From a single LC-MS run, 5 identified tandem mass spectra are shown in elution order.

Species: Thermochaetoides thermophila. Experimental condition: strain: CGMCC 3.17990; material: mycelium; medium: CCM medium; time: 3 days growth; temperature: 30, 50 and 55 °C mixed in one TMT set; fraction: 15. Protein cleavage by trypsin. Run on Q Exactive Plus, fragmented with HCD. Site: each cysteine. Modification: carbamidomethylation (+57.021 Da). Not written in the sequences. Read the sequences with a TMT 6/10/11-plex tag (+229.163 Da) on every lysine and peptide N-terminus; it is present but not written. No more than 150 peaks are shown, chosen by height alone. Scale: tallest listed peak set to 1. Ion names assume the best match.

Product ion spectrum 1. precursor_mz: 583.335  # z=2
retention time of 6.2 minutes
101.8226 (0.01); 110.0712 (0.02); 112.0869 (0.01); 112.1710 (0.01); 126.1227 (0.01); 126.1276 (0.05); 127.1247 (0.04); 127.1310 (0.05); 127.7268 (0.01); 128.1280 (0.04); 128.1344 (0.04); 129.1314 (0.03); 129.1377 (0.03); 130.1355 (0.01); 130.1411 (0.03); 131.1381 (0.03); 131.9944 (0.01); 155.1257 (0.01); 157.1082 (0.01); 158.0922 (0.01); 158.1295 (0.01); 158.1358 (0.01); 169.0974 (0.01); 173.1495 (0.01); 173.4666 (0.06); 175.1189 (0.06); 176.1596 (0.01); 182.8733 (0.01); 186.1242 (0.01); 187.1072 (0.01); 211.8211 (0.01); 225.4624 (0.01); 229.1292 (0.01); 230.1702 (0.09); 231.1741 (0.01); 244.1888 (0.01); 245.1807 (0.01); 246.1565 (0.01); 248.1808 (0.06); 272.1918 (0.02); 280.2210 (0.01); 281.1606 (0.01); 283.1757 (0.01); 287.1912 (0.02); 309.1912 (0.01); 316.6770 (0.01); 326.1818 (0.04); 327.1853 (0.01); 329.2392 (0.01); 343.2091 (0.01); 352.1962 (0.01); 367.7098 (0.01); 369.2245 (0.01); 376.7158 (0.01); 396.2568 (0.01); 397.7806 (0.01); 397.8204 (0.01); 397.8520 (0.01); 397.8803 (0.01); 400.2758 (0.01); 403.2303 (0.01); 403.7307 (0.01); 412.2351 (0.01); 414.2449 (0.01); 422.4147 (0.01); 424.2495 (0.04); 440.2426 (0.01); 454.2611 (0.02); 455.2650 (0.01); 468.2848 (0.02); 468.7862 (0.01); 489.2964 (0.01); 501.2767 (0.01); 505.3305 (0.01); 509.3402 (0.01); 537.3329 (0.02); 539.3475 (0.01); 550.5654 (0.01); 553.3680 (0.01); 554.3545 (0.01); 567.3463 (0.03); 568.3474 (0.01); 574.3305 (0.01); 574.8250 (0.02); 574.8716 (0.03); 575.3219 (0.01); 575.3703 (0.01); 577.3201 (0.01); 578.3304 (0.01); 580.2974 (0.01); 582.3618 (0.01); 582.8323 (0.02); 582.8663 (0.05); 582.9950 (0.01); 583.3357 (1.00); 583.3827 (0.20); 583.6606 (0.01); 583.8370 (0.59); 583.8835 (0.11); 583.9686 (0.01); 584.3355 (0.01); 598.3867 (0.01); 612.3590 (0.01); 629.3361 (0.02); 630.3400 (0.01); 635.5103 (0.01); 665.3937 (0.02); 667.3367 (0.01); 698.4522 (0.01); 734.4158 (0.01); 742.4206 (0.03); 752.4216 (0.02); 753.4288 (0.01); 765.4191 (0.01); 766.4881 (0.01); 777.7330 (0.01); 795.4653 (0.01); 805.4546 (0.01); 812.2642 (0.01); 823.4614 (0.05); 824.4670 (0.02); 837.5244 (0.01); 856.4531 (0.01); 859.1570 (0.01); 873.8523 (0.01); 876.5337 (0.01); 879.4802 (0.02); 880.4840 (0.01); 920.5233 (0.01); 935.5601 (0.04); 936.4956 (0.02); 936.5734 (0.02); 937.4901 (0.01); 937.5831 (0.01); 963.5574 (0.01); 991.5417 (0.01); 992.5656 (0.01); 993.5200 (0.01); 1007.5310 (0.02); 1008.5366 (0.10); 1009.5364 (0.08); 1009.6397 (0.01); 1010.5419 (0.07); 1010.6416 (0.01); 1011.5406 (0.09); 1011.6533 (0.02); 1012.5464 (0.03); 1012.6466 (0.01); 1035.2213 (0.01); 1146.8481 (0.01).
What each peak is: {"175.1189": "y_1", "246.1565": "y_2", "343.2091": "y_3", "414.2449": "y_4", "501.2767": "y_5", "629.3361": "y_6", "742.4206": "y_7", "879.4802": "y_8", "440.2426": "y_8(2+)", "287.1912": "b_1", "424.2495": "b_2", "537.3329": "b_3", "665.3937": "b_4", "752.4216": "b_5", "376.7158": "b_5(2+)", "823.4614": "b_6", "412.2351": "b_6(2+)", "920.5233": "b_7", "991.5417": "b_8", "157.1082": "y_1-H2O", "158.0922": "y_1-NH3", "229.1292": "y_2-NH3", "326.1818": "y_3-NH3", "734.4158": "b_5-H2O", "367.7098": "b_5-H2O(2+)", "805.4546": "b_6-H2O", "403.2303": "b_6-H2O(2+)", "396.2568": "a_2", "509.3402": "a_3", "795.4653": "a_6", "963.5574": "a_8", "574.3305": "parent-H2O(2+)", "574.8250": "parent-NH3(2+)", "583.3357": "parent(2+)", "110.0712": "imm. H", "112.0869": "imm. R-NH3", "230.1702": "cleaved tag", "126.1227": "reporter", "126.1276": "reporter", "127.1247": "reporter", "127.1310": "reporter", "128.1280": "reporter", "128.1344": "reporter", "129.1314": "reporter", "129.1377": "reporter", "130.1355": "reporter", "130.1411": "reporter", "131.1381": "reporter", "231.1741": "cleaved tag iso1", "327.1853": "y_3-NH3 iso1", "403.7307": "b_6-H2O(2+) iso1", "575.3219": "parent-NH3(2+) iso1", "583.8370": "parent(2+) iso1", "584.3355": "parent(2+) iso2", "630.3400": "y_6 iso1", "753.4288": "b_5 iso1", "824.4670": "b_6 iso1", "880.4840": "y_8 iso1"}
Shortlist:
1. GHIQSAPAR, probability 0.99
Mods: only the fixed ones; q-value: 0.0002; Protein's organism: Chaetomium thermophilum

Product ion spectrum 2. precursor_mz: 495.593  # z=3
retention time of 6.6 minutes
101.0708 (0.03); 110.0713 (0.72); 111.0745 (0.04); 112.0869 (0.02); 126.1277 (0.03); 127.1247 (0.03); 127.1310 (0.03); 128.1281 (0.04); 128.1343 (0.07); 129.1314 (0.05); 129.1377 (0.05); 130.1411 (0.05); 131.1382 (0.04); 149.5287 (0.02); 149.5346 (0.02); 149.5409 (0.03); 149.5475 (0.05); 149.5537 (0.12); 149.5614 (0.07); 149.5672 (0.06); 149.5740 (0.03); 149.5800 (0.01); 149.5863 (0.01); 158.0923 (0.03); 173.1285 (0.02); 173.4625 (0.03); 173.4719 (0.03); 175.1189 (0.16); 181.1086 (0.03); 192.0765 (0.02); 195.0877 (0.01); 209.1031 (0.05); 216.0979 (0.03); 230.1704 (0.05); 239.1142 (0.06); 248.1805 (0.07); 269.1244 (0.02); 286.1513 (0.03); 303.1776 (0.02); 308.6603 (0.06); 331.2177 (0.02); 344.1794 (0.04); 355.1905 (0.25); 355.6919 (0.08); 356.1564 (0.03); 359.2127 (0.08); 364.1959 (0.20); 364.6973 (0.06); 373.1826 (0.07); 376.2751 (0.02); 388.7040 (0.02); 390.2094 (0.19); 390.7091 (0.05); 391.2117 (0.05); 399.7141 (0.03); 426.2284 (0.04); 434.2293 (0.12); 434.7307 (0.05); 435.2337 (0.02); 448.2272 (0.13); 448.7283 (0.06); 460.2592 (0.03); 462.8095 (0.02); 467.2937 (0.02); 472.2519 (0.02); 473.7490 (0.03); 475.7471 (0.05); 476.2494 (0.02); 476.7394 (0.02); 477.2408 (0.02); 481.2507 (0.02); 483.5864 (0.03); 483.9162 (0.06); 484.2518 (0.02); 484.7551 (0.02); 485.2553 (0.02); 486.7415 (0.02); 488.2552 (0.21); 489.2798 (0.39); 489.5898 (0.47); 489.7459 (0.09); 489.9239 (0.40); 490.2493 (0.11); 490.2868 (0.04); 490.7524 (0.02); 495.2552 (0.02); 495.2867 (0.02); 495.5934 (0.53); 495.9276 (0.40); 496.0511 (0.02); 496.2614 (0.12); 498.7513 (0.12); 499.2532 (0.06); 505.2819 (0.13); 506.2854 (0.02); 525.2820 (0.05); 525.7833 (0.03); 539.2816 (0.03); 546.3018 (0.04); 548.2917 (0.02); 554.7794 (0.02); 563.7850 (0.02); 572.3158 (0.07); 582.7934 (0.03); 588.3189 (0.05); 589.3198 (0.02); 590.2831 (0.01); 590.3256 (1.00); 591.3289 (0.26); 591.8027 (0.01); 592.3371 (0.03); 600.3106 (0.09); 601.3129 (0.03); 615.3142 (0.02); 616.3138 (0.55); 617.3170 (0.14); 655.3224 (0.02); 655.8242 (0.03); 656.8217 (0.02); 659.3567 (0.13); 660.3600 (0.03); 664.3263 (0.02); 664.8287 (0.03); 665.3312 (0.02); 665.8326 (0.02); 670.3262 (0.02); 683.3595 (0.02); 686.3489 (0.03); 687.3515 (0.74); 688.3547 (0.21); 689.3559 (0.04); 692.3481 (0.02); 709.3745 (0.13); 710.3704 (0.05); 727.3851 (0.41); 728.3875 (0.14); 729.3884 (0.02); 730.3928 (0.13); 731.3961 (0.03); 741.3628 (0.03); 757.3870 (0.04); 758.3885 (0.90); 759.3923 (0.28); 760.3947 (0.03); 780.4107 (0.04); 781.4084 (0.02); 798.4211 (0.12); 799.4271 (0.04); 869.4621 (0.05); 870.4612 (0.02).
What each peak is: {"175.1189": "y_1", "303.1776": "y_2", "390.2094": "y_3", "489.2798": "y_4", "590.3256": "y_5", "727.3851": "y_6", "364.1959": "y_6(2+)", "798.4211": "y_7", "399.7141": "y_7(2+)", "869.4621": "y_8", "563.7850": "y_10(2+)", "359.2127": "b_1", "488.2552": "b_2", "616.3138": "b_3", "687.3515": "b_4", "758.3885": "b_5", "448.2272": "b_6(2+)", "498.7513": "b_7(2+)", "591.8027": "b_9(2+)", "655.8242": "b_10(2+)", "158.0923": "y_1-NH3", "286.1513": "y_2-NH3", "373.1826": "y_3-NH3", "472.2519": "y_4-NH3", "572.3158": "y_5-H2O", "709.3745": "y_6-H2O", "355.1905": "y_6-H2O(2+)", "780.4107": "y_7-H2O", "426.2284": "y_8-H2O(2+)", "554.7794": "y_10-H2O(2+)", "670.3262": "b_4-NH3", "741.3628": "b_5-NH3", "489.7459": "b_7-H2O(2+)", "539.2816": "b_8-H2O(2+)", "582.7934": "b_9-H2O(2+)", "331.2177": "a_1", "460.2592": "a_2", "588.3189": "a_3", "659.3567": "a_4", "730.3928": "a_5", "489.5898": "parent-H2O(3+)", "495.5934": "parent(3+)", "181.1086": "int(AH-CO)", "209.1031": "int(AH)", "216.0979": "int(SQ)", "239.1142": "int(HT)", "101.0708": "imm. Q", "110.0713": "imm. H", "112.0869": "imm. R-NH3", "230.1704": "cleaved tag", "126.1277": "reporter", "127.1247": "reporter", "127.1310": "reporter", "128.1281": "reporter", "128.1343": "reporter", "129.1314": "reporter", "129.1377": "reporter", "130.1411": "reporter", "131.1382": "reporter", "111.0745": "imm. H iso1", "355.6919": "y_6-H2O(2+) iso1", "364.6973": "y_6(2+) iso1", "391.2117": "y_3 iso1", "448.7283": "b_6(2+) iso1", "489.9239": "parent-H2O(3+) iso1", "490.2493": "b_7-H2O(2+) iso1", "490.7524": "b_7-H2O(2+) iso2", "495.9276": "parent(3+) iso1", "496.2614": "parent(3+) iso2", "499.2532": "b_7(2+) iso1", "589.3198": "a_3 iso1", "591.3289": "y_5 iso1", "592.3371": "y_5 iso2", "617.3170": "b_3 iso1", "660.3600": "a_4 iso1", "688.3547": "b_4 iso1", "689.3559": "b_4 iso2", "728.3875": "y_6 iso1", "729.3884": "y_6 iso2", "731.3961": "a_5 iso1", "759.3923": "b_5 iso1", "760.3947": "b_5 iso2", "781.4084": "y_7-H2O iso1", "799.4271": "y_7 iso1", "870.4612": "y_8 iso1"}
Shortlist:
1. EEQAAHTVSQR, probability 0.99
Mods: only the fixed ones; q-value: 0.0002; Protein's organism: Chaetomium thermophilum

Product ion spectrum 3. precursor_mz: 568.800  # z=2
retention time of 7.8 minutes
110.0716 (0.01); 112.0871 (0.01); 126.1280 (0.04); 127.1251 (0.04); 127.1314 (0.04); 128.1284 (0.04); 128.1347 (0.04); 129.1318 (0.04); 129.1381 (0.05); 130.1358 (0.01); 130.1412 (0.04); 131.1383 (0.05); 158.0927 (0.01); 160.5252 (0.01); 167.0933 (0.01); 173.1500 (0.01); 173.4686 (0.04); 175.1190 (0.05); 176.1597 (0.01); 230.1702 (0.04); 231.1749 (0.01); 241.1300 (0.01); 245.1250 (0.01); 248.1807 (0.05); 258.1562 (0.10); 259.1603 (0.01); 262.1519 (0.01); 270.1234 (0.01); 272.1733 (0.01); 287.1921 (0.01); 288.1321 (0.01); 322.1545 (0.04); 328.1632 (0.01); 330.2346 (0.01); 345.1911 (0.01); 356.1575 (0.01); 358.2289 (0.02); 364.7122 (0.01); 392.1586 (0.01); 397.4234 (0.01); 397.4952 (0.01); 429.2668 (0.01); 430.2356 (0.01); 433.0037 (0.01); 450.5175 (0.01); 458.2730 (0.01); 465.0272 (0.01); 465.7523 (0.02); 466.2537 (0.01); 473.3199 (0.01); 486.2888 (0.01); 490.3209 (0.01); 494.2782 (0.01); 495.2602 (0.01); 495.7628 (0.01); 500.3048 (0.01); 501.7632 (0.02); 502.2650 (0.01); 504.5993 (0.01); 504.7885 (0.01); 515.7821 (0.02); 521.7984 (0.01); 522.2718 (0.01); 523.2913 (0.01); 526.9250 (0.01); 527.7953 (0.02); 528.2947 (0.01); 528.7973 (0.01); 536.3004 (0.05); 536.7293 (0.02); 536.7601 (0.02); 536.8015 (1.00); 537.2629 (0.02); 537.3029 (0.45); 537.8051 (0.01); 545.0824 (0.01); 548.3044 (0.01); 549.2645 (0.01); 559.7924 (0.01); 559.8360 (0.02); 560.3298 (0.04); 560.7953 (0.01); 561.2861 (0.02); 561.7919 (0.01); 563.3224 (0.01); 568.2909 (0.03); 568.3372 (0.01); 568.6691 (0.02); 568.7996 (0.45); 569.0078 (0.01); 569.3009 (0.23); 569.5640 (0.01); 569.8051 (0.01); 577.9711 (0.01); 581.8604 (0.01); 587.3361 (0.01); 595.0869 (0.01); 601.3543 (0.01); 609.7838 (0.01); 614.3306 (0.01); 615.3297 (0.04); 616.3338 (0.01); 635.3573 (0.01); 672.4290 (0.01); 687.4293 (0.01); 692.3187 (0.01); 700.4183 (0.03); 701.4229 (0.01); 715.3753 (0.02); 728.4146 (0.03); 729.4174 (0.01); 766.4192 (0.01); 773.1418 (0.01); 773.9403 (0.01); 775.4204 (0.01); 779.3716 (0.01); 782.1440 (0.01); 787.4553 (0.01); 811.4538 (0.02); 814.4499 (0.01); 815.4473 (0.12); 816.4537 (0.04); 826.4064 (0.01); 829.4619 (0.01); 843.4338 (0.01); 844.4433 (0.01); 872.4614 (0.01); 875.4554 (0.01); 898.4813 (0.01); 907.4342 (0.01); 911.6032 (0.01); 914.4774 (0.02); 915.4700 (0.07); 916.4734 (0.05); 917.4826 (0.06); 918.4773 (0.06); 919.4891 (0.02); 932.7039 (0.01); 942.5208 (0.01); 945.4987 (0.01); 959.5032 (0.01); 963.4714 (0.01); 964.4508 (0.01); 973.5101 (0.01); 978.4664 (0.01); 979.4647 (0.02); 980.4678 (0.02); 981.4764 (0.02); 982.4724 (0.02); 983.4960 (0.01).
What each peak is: {"175.1190": "y_1", "262.1519": "y_2", "522.2718": "y_4", "779.3716": "y_6", "358.2289": "b_1", "486.2888": "b_2", "615.3297": "b_3", "728.4146": "b_4", "875.4554": "b_5", "158.0927": "y_1-NH3", "245.1250": "y_2-NH3", "345.1911": "y_3-CH4SO", "392.1586": "y_3-NH3", "458.2730": "y_4-CH4SO", "715.3753": "y_6-CH4SO", "811.4538": "b_5-CH4SO", "898.4813": "b_6-CH4SO", "330.2346": "a_1", "587.3361": "a_3", "700.4183": "a_4", "536.8015": "parent-CH4SO(2+)", "559.7924": "parent-H2O(2+)", "568.7996": "parent(2+)", "112.0871": "imm. R-NH3", "230.1702": "cleaved tag", "126.1280": "reporter", "127.1251": "reporter", "127.1314": "reporter", "128.1284": "reporter", "128.1347": "reporter", "129.1318": "reporter", "129.1381": "reporter", "130.1358": "reporter", "130.1412": "reporter", "131.1383": "reporter", "231.1749": "cleaved tag iso1", "537.3029": "parent-CH4SO(2+) iso1", "537.8051": "parent-CH4SO(2+) iso2", "569.3009": "parent(2+) iso1", "569.8051": "parent(2+) iso2", "616.3338": "b_3 iso1", "701.4229": "a_4 iso1", "729.4174": "b_4 iso1"}
Shortlist:
1. QQELM(ox)SR, probability 0.90
Mods: oxidation on M5; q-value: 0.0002; Protein's organism: Chaetomium thermophilum

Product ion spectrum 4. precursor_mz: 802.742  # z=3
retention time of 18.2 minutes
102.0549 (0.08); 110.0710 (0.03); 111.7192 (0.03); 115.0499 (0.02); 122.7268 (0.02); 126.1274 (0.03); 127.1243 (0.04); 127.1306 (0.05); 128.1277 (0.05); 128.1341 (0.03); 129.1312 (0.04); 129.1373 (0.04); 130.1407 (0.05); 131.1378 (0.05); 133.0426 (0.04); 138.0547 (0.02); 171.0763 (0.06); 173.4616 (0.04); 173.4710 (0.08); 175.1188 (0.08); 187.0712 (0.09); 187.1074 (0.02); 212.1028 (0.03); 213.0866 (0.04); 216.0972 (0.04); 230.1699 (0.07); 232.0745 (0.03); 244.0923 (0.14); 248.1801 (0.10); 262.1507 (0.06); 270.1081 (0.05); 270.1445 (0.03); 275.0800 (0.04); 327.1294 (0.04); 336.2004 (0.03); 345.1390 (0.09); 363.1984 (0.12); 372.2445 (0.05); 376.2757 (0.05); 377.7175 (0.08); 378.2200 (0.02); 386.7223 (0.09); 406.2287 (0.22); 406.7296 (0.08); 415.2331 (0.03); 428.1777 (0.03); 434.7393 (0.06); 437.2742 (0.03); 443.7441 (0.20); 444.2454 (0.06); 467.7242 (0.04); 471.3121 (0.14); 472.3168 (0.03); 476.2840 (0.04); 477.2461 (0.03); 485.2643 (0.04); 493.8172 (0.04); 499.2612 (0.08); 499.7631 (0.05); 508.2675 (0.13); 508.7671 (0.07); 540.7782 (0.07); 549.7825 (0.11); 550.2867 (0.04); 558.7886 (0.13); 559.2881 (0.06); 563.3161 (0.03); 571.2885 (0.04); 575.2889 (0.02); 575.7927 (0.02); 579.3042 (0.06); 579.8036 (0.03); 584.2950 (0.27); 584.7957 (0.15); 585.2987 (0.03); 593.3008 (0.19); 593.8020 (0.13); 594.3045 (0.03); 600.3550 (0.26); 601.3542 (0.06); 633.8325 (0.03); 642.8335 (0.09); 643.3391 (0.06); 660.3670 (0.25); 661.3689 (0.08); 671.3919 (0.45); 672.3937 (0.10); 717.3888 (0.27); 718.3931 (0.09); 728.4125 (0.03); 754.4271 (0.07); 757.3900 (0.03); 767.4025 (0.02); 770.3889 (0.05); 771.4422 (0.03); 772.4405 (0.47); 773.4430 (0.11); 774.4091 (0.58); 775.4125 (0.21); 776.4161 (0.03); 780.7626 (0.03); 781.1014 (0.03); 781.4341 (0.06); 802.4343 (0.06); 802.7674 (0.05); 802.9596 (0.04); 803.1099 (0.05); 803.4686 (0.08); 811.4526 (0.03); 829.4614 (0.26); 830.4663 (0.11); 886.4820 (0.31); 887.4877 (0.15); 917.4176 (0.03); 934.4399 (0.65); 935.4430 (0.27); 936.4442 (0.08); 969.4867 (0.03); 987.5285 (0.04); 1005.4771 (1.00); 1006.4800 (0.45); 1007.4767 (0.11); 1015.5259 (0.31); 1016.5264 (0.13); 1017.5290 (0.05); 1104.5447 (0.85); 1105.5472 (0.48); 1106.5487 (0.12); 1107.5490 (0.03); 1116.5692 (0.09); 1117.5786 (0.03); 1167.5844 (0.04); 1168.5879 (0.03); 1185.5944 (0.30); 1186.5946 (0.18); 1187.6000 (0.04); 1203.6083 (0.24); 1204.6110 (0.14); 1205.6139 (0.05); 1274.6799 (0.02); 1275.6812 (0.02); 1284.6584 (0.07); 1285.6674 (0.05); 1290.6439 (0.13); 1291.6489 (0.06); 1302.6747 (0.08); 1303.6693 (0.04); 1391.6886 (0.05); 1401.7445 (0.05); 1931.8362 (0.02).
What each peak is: {"175.1188": "y_1", "262.1507": "y_2", "363.1984": "y_3", "476.2840": "y_4", "563.3161": "y_5", "660.3670": "y_6", "717.3888": "y_7", "774.4091": "y_8", "934.4399": "y_9", "467.7242": "y_9(2+)", "1005.4771": "y_10", "1104.5447": "y_11", "1290.6439": "y_13", "1391.6886": "y_14", "372.2445": "b_2", "471.3121": "b_3", "600.3550": "b_4", "671.3919": "b_5", "772.4405": "b_6", "829.4614": "b_7", "886.4820": "b_8", "1015.5259": "b_9", "1116.5692": "b_10", "1203.6083": "b_11", "1302.6747": "b_12", "1401.7445": "b_13", "757.3900": "y_8-NH3", "917.4176": "y_9-NH3", "593.3008": "y_12-H2O(2+)", "754.4271": "b_6-H2O", "811.4526": "b_7-H2O", "1185.5944": "b_11-H2O", "1284.6584": "b_12-H2O", "987.5285": "a_9", "1274.6799": "a_12", "115.0499": "int(GG)", "187.0712": "int(GE)", "187.1074": "int(SV)", "212.1028": "int(GGP)", "216.0972": "int(TGG)", "232.0745": "int(AC)", "244.0923": "int(GGE)", "275.0800": "int(CGG)", "345.1390": "int(TGGE)", "102.0549": "imm. E", "133.0426": "imm. C(cam)", "230.1699": "cleaved tag", "126.1274": "reporter", "127.1243": "reporter", "127.1306": "reporter", "128.1277": "reporter", "128.1341": "reporter", "129.1312": "reporter", "129.1373": "reporter", "130.1407": "reporter", "131.1378": "reporter", "472.3168": "b_3 iso1", "593.8020": "y_12-H2O(2+) iso1", "594.3045": "y_12-H2O(2+) iso2", "601.3542": "b_4 iso1", "661.3689": "y_6 iso1", "672.3937": "b_5 iso1", "718.3931": "y_7 iso1", "773.4430": "b_6 iso1", "775.4125": "y_8 iso1", "776.4161": "y_8 iso2", "830.4663": "b_7 iso1", "887.4877": "b_8 iso1", "935.4430": "y_9 iso1", "936.4442": "y_9 iso2", "1006.4800": "y_10 iso1", "1007.4767": "y_10 iso2", "1016.5264": "b_9 iso1", "1017.5290": "b_9 iso2", "1105.5472": "y_11 iso1", "1106.5487": "y_11 iso2", "1107.5490": "y_11 iso3", "1117.5786": "b_10 iso1", "1186.5946": "b_11-H2O iso1", "1187.6000": "b_11-H2O iso2", "1204.6110": "b_11 iso1", "1205.6139": "b_11 iso2", "1275.6812": "a_12 iso1", "1285.6674": "b_12-H2O iso1", "1291.6489": "y_13 iso1", "1303.6693": "b_12 iso1"}
Shortlist:
1. AAVEATGGETSVVACGGPSLTSR, probability 0.99
Mods: only the fixed ones; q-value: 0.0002; Protein's organism: Chaetomium thermophilum

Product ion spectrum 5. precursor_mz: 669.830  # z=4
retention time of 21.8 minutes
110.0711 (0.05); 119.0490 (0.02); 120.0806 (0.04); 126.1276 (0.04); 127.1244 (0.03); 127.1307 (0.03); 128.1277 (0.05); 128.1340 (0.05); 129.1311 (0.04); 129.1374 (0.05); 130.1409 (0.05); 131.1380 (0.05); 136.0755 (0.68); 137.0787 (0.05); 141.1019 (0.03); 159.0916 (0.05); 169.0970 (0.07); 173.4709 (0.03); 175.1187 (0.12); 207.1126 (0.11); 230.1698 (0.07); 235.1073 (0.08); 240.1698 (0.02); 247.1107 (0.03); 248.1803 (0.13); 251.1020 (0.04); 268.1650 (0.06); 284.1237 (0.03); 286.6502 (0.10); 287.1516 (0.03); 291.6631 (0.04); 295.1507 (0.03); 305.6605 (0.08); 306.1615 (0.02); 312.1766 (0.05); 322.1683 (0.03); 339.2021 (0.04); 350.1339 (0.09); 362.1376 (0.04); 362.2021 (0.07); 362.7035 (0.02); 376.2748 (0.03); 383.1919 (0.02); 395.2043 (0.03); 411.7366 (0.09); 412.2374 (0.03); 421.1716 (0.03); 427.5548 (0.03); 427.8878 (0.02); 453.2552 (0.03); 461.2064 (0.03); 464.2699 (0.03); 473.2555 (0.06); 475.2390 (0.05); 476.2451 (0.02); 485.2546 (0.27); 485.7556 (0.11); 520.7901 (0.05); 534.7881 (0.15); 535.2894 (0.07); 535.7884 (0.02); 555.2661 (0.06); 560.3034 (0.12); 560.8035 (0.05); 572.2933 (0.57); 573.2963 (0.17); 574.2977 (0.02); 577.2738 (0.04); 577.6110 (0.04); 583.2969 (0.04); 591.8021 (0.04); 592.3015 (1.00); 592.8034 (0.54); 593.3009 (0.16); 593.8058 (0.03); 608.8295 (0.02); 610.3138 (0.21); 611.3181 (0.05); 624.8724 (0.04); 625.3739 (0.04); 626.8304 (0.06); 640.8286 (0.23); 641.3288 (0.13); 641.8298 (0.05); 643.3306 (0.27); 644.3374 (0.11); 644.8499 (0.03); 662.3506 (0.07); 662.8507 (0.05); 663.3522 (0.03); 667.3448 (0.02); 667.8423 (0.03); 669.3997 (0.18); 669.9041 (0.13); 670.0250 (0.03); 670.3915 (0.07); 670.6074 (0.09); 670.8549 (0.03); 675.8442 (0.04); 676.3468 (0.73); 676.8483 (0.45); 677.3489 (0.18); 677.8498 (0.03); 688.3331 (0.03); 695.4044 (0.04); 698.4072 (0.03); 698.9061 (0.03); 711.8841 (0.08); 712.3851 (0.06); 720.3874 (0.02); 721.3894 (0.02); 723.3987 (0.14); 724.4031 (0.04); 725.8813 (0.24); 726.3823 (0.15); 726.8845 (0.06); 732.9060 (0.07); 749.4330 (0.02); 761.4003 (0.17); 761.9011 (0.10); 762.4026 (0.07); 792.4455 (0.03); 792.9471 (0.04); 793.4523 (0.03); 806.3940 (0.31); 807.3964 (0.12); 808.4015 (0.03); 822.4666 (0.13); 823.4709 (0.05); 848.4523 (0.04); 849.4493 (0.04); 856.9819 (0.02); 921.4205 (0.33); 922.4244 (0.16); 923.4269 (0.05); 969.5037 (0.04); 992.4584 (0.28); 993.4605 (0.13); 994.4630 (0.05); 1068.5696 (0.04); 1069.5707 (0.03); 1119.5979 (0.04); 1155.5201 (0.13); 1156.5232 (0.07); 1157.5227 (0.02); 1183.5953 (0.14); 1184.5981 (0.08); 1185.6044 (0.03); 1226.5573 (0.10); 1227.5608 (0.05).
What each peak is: {"175.1187": "y_1", "312.1766": "y_2", "475.2390": "y_3", "572.2933": "y_4", "286.6502": "y_4(2+)", "643.3306": "y_5", "322.1683": "y_5(2+)", "806.3940": "y_6", "921.4205": "y_7", "992.4584": "y_8", "1155.5201": "y_9", "1226.5573": "y_10", "473.2555": "b_2", "610.3138": "b_3", "305.6605": "b_3(2+)", "723.3987": "b_4", "362.2021": "b_4(2+)", "822.4666": "b_5", "411.7366": "b_5(2+)", "969.5037": "b_6", "485.2546": "b_6(2+)", "1068.5696": "b_7", "534.7881": "b_7(2+)", "1183.5953": "b_8", "592.3015": "b_8(2+)", "640.8286": "b_9(2+)", "676.3468": "b_10(2+)", "725.8813": "b_11(2+)", "761.4003": "b_12(2+)", "295.1507": "y_2-NH3", "555.2661": "y_4-NH3", "1119.5979": "b_8-CH4SO", "583.2969": "b_8-H2O(2+)", "667.3448": "b_10-H2O(2+)", "695.4044": "a_4", "141.1019": "int(PA-CO)", "169.0970": "int(PA)", "207.1126": "int(AY-CO)", "235.1073": "int(AY)", "247.1107": "int(VM(ox))", "268.1650": "int(PAV)", "284.1237": "int(DPA)", "339.2021": "int(PAVA)", "350.1339": "int(YAD)", "362.1376": "int(M(ox)VD)", "383.1919": "int(VDPA)", "421.1716": "int(AYAD)", "461.2064": "int(VM(ox)VD)", "110.0711": "imm. H", "136.0755": "imm. Y", "230.1698": "cleaved tag", "126.1276": "reporter", "127.1244": "reporter", "127.1307": "reporter", "128.1277": "reporter", "128.1340": "reporter", "129.1311": "reporter", "129.1374": "reporter", "130.1409": "reporter", "131.1380": "reporter", "137.0787": "imm. Y iso1", "287.1516": "y_4(2+) iso1", "306.1615": "b_3(2+) iso1", "362.7035": "b_4(2+) iso1", "412.2374": "b_5(2+) iso1", "476.2451": "y_3 iso1", "485.7556": "b_6(2+) iso1", "535.2894": "b_7(2+) iso1", "535.7884": "b_7(2+) iso2", "573.2963": "y_4 iso1", "574.2977": "y_4 iso2", "592.8034": "b_8(2+) iso1", "593.3009": "b_8(2+) iso2", "593.8058": "b_8(2+) iso3", "611.3181": "b_3 iso1", "641.3288": "b_9(2+) iso1", "641.8298": "b_9(2+) iso2", "644.3374": "y_5 iso1", "667.8423": "b_10-H2O(2+) iso1", "676.8483": "b_10(2+) iso1", "677.3489": "b_10(2+) iso2", "677.8498": "b_10(2+) iso3", "724.4031": "b_4 iso1", "726.3823": "b_11(2+) iso1", "726.8845": "b_11(2+) iso2", "761.9011": "b_12(2+) iso1", "762.4026": "b_12(2+) iso2", "807.3964": "y_6 iso1", "808.4015": "y_6 iso2", "823.4709": "b_5 iso1", "922.4244": "y_7 iso1", "923.4269": "y_7 iso2", "993.4605": "y_8 iso1", "994.4630": "y_8 iso2", "1069.5707": "b_7 iso1", "1156.5232": "y_9 iso1", "1157.5227": "y_9 iso2", "1184.5981": "b_8 iso1", "1185.6044": "b_8 iso2", "1227.5608": "y_10 iso1"}
Shortlist:
1. QDHIVM(ox)VDPAVAYADYAPYHR, probability 0.99
Mods: oxidation on M6; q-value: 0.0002; Protein's organism: Chaetomium thermophilum